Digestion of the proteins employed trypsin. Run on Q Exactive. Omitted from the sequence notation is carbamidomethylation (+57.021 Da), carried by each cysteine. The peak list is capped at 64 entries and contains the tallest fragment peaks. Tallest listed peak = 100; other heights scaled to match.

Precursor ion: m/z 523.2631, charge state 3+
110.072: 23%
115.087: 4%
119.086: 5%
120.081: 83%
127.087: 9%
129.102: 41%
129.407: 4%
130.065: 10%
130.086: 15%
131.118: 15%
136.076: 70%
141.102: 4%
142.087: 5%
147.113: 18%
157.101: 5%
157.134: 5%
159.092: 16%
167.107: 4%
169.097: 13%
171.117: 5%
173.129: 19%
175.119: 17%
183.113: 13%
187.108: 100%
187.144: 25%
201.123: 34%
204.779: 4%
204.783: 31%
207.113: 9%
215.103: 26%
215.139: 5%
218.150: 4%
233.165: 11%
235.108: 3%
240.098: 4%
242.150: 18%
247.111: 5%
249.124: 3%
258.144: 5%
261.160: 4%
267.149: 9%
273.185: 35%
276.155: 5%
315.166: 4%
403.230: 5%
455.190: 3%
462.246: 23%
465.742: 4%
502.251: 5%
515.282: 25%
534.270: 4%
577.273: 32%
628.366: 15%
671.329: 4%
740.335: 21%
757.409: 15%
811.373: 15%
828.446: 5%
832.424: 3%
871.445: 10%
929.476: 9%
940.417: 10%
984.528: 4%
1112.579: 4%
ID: KGESLLEAYDTWR (confidence 0.99)
Chemical formula: C70H106N18O23 | Explained intensity: 29% | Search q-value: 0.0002 | Observed mass: 1566.767 Da | Order taken from the database: K1-E3, S4-L5, T11-W12
Assigned peaks:
110.072: 23% (?)
115.087: 4% (?)
119.086: 5% (?)
120.081: 83% (?)
127.087: 9% (?)
129.102: 41% (?)
129.407: 4% (?)
130.065: 10% (?)
130.086: 15% (?)
131.118: 15% (?)
136.076: 70% (immonium Y)
141.102: 4% (?)
142.087: 5% (?)
147.113: 18% (?)
157.101: 5% (?)
157.134: 5% (?)
159.092: 16% (immonium W)
167.107: 4% (?)
169.097: 13% (b2-17)
171.117: 5% (?)
173.129: 19% (?)
175.119: 17% (y1)
183.113: 13% (?)
187.108: 100% (?)
187.144: 25% (?)
201.123: 34% (?)
204.779: 4% (?)
204.783: 31% (?)
207.113: 9% (?)
215.103: 26% (?)
215.139: 5% (?)
218.150: 4% (?)
233.165: 11% (?)
235.108: 3% (?)
240.098: 4% (?)
242.150: 18% (?)
247.111: 5% (?)
249.124: 3% (?)
258.144: 5% (b5^2+)
261.160: 4% (?)
267.149: 9% (?)
273.185: 35% (?)
276.155: 5% (?)
315.166: 4% (b3)
403.230: 5% (?)
455.190: 3% (?)
462.246: 23% (y3)
465.742: 4% (?)
502.251: 5% (?)
515.282: 25% (b5)
534.270: 4% (?)
577.273: 32% (y4)
628.366: 15% (b6)
671.329: 4% (?)
740.335: 21% (y5)
757.409: 15% (b7)
811.373: 15% (y6)
828.446: 5% (b8)
832.424: 3% (?)
871.445: 10% (?)
929.476: 9% (?)
940.417: 10% (y7)
984.528: 4% (?)
1112.579: 4% (?)